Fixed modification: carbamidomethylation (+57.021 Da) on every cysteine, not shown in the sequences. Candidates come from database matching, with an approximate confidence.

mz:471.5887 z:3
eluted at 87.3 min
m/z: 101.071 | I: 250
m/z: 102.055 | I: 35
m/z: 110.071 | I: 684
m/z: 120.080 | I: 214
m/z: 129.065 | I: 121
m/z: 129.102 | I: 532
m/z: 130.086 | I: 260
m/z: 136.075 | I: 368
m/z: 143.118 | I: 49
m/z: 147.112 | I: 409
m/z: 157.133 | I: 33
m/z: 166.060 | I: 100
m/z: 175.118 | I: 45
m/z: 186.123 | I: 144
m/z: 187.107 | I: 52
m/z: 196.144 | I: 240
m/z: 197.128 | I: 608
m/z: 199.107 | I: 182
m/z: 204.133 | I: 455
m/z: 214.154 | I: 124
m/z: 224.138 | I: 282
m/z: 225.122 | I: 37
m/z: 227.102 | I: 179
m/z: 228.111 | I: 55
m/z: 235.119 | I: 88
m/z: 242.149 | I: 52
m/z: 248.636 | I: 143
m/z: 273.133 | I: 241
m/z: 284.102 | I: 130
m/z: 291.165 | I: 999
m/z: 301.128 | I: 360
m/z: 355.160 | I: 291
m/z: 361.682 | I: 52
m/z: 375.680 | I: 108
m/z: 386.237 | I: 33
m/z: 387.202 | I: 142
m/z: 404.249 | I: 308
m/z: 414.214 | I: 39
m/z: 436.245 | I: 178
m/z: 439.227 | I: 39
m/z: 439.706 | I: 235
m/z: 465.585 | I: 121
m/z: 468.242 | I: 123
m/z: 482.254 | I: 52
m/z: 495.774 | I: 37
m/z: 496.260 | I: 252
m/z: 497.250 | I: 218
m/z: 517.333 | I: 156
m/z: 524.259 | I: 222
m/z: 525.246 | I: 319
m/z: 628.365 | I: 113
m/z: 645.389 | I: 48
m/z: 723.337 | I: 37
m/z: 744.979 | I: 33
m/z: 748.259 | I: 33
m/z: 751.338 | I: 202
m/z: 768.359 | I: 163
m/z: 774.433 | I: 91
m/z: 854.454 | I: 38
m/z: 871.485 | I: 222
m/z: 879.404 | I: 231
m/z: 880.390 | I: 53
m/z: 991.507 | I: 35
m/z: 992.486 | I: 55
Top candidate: QLYHPEQLISGK 50%; QLYHPEQIISGK 50%
I/L variants: identical fragment masses.
Observed mass: 1411.744 Da
Annotation (best match): 147.11: y1 | 204.13: y2 | 291.17: y3 | 404.25: y4 | 517.33: y5 | 645.39: y6 | 774.43: y7 | 871.49: y8 | 436.25: y8++ | 242.15: b2 | 768.36: b6 | 129.10: y1-H2O | 130.09: y1-NH3 | 186.12: y2-H2O | 187.11: y2-NH3 | 386.24: y4-H2O | 628.37: y6-NH3 | 854.45: y8-NH3 | 495.77: y9-H2O++ | 224.14: b2-H2O | 225.12: b2-NH3 | 387.20: b3-H2O | 524.26: b4-H2O | 525.25: b4-NH3 | 751.34: b6-NH3 | 375.68: b6-H2O++ | 879.40: b7-NH3 | 439.71: b7-H2O++ | 992.49: b8-NH3 | 101.07: a1 | 214.15: a2 | 465.59: prec-H2O+++ | 199.11: int PE-CO | 227.10: int PE | 235.12: int HP | 273.13: int YH-CO | 301.13: int YH | 355.16: int PEQ | 414.21: int LYH | 468.24: int PEQL | 102.06: E immonium | 110.07: H immonium | 136.08: Y immonium

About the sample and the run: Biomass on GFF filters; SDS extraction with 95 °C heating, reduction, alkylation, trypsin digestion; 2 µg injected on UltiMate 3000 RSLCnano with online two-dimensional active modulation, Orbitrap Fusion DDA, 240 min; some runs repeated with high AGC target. Sample conditions: organism: marine phytoplankton community (marine metagenome); material: seawater particulate biomass on GFF filter; setting: coastal Antarctic surface ocean, shipboard incubation; treatment: iron. The peptides result from digestion with trypsin. The mass spectrometer was Orbitrap Fusion.